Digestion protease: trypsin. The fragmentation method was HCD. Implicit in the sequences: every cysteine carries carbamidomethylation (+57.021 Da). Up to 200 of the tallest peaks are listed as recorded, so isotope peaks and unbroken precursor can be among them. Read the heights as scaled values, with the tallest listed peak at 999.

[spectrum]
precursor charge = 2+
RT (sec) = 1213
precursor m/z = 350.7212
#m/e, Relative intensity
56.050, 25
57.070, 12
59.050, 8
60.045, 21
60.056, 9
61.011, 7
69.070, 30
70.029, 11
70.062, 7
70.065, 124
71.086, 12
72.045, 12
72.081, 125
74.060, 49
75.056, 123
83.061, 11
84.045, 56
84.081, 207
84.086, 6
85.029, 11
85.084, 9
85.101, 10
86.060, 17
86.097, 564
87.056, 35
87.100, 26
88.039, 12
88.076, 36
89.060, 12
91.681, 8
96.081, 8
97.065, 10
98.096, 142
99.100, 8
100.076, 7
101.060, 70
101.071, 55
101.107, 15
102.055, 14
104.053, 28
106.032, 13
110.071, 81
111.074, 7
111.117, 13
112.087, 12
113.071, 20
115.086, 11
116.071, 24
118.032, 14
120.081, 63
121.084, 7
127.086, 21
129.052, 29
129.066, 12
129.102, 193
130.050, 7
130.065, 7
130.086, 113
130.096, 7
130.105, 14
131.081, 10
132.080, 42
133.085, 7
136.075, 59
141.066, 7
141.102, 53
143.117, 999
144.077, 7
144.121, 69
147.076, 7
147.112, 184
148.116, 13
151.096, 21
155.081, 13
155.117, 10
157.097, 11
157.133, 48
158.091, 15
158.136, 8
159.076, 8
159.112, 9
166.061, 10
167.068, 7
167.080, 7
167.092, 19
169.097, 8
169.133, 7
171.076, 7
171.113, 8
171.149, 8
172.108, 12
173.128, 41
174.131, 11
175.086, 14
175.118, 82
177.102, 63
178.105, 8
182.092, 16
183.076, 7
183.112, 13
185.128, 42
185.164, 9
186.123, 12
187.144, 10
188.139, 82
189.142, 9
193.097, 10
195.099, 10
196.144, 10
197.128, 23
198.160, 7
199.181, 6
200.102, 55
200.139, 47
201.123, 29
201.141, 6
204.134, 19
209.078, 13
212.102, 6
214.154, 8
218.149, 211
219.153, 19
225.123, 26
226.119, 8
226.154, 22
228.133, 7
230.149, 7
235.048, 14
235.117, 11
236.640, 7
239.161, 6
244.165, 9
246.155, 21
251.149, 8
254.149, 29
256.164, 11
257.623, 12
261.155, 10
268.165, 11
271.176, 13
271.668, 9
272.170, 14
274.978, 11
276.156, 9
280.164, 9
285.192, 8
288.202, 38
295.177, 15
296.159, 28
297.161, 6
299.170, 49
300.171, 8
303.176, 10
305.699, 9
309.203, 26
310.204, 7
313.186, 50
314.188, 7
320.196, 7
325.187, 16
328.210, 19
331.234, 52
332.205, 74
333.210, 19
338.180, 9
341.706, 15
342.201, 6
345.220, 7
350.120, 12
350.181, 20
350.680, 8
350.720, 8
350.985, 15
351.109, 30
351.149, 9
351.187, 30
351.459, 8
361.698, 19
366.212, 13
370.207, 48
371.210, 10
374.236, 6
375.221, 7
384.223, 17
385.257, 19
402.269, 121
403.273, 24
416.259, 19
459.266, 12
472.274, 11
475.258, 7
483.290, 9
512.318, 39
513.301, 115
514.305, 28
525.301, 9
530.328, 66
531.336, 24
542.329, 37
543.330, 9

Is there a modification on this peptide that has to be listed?
No, none to report.

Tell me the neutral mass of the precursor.
That works out to 699.428 Da: (m/z − 1.00728) × 2.

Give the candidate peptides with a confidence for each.
QAVALAK (confidence 95%)

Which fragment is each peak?
147.112 [y1 +K], 218.149 [y2 +A], 331.234 [y3 +L], 402.269 [y4 +A], 200.102 [b2 +QA], 299.170 [b3 +V], 370.207 [b4 +A], 483.290 [b5 +L], 129.102 [y1-H2O], 130.086 [y1-NH3], 200.139 [y2-H2O], 201.123 [y2-NH3], 182.092 [b2-H2O], 183.076 [b2-NH3], 101.071 [a1], 172.108 [a2], 271.176 [a3], 350.720 [precursor 2+], 256.164 [internal-ALA], 72.081 [imm. V], 84.045 [imm. Q-NH3], 84.081 [imm. K-NH3], 86.097 [imm. L/I], 101.107 [imm. K], 85.084 [imm. K-NH3 iso1], 87.100 [imm. L/I iso1], 148.116 [y1 iso1], 201.141 [y2-H2O iso1], 219.153 [y2 iso1], 300.171 [b3 iso1], 371.210 [b4 iso1], 403.273 [y4 iso1]